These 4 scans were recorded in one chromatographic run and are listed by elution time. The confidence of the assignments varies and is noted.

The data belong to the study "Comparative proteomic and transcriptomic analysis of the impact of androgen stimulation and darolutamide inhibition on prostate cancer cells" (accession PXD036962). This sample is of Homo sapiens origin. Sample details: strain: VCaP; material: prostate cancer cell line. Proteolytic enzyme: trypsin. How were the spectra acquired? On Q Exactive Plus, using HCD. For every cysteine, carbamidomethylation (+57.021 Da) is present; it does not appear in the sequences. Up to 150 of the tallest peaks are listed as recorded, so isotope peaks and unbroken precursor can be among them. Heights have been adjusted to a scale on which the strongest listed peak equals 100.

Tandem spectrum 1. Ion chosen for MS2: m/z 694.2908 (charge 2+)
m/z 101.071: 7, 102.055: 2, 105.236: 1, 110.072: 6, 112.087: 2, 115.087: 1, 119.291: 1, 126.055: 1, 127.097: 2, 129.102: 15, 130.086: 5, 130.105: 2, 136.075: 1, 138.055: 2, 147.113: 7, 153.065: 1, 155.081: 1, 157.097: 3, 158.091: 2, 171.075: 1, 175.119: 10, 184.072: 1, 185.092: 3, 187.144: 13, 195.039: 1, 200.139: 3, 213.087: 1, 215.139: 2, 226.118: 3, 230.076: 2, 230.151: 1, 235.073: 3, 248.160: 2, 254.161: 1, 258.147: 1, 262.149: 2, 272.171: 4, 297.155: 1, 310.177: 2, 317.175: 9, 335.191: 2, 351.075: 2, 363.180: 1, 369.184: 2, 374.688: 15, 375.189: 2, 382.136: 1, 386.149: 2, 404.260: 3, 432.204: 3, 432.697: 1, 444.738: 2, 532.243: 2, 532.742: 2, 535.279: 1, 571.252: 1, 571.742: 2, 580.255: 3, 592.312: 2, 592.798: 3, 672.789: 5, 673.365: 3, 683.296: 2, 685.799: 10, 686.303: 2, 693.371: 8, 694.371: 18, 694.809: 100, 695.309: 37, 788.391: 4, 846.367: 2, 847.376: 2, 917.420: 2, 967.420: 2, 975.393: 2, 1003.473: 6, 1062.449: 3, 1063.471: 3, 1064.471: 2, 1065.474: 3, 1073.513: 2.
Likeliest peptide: unassigned

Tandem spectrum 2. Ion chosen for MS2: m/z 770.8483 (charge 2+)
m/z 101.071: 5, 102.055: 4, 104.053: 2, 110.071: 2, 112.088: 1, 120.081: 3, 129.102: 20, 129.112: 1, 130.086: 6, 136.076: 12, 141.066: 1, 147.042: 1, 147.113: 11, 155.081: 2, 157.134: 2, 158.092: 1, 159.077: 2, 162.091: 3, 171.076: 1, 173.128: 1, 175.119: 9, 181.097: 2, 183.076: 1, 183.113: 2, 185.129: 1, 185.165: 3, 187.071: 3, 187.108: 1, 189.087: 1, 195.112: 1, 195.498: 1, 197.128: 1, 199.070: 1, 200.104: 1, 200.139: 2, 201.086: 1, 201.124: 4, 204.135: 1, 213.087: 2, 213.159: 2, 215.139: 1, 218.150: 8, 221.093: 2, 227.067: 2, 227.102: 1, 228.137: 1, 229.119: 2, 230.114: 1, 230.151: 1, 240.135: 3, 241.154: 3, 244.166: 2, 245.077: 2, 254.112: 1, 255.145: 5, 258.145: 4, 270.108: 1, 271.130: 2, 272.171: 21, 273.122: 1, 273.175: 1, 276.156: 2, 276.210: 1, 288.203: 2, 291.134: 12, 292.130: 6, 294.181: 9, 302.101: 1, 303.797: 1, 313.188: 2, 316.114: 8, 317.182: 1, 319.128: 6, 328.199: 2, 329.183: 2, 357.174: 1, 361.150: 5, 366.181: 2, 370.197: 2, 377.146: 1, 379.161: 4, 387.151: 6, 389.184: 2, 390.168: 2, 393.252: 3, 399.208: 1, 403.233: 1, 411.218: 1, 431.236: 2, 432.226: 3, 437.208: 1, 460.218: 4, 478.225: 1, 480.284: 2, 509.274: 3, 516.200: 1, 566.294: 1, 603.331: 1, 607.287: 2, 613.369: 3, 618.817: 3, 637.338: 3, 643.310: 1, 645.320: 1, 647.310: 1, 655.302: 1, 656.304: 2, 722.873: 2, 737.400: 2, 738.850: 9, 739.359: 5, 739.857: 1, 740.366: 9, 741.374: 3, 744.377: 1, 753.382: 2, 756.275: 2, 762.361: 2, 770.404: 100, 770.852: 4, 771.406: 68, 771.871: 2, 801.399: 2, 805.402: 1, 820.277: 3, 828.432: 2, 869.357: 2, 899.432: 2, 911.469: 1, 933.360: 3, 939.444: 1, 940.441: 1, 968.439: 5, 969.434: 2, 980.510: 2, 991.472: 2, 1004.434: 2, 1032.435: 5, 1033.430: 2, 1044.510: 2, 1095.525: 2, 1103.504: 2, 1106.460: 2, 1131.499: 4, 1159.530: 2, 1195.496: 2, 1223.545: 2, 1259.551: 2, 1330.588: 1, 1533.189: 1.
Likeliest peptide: no confident match

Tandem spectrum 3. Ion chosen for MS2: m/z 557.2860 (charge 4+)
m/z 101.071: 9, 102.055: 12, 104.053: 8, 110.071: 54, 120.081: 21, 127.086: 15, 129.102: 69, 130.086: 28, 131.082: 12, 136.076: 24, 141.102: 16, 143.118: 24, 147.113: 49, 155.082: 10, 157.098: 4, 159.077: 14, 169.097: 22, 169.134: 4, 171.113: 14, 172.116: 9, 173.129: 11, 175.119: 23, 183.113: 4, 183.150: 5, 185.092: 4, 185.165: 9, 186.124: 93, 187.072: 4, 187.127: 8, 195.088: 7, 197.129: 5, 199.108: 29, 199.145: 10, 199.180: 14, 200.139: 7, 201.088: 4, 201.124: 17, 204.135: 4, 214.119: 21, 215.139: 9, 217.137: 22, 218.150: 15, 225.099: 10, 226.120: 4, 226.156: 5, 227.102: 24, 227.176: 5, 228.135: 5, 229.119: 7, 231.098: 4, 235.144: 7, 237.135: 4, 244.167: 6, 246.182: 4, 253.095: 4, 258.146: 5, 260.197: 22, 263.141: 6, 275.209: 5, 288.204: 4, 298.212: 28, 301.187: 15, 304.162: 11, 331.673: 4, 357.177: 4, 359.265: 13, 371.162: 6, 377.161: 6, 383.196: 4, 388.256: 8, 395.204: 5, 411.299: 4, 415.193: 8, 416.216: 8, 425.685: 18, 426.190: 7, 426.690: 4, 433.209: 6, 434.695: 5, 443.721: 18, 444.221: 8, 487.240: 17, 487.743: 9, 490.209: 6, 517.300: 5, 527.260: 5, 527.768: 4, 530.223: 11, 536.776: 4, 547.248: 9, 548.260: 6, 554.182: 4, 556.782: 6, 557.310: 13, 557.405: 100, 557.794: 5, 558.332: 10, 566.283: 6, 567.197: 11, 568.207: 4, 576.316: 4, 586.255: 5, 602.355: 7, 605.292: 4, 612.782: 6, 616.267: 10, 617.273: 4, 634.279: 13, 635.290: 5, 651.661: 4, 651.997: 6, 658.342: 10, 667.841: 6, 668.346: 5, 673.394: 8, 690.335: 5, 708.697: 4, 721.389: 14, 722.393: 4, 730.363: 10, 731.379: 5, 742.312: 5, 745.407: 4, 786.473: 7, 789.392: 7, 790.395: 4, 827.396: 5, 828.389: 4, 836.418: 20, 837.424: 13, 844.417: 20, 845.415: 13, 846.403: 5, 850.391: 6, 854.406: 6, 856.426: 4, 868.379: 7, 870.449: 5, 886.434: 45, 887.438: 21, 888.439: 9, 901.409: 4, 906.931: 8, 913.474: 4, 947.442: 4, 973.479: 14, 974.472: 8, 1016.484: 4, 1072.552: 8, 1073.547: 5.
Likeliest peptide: no reliable match

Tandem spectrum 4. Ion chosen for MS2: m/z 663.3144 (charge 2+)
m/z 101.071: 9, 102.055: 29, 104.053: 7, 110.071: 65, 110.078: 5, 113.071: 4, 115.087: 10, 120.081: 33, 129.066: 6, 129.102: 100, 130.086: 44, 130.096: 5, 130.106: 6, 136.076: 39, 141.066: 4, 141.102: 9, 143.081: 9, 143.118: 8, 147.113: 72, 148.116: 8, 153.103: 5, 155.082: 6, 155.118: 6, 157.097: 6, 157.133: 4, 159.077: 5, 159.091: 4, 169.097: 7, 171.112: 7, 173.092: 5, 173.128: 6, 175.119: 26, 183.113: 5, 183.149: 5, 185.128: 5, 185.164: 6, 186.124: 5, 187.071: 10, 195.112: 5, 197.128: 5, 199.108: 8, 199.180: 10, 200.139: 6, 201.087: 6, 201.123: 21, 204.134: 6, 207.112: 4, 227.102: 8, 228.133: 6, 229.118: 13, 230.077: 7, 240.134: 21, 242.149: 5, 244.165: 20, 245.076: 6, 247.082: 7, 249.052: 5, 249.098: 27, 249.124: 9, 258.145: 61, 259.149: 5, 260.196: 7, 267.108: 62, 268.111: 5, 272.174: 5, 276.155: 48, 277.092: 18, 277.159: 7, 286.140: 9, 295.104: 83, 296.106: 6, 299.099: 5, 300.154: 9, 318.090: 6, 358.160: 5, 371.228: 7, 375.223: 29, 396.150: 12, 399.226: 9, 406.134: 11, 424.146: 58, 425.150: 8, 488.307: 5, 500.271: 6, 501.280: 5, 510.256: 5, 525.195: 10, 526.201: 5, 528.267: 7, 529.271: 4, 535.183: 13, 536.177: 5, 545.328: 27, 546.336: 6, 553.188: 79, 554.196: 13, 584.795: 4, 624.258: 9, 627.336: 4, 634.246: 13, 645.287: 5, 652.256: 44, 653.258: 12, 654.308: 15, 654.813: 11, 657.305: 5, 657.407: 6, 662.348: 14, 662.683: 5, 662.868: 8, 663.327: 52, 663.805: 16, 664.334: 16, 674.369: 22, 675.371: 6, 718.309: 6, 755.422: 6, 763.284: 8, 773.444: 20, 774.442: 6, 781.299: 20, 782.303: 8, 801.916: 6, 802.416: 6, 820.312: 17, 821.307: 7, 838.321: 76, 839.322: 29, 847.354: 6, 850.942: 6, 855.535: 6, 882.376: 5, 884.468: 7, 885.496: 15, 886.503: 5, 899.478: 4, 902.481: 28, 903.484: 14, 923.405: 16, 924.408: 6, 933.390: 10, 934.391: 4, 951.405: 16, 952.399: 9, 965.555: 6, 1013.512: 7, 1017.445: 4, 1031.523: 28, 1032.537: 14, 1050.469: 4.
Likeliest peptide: unassigned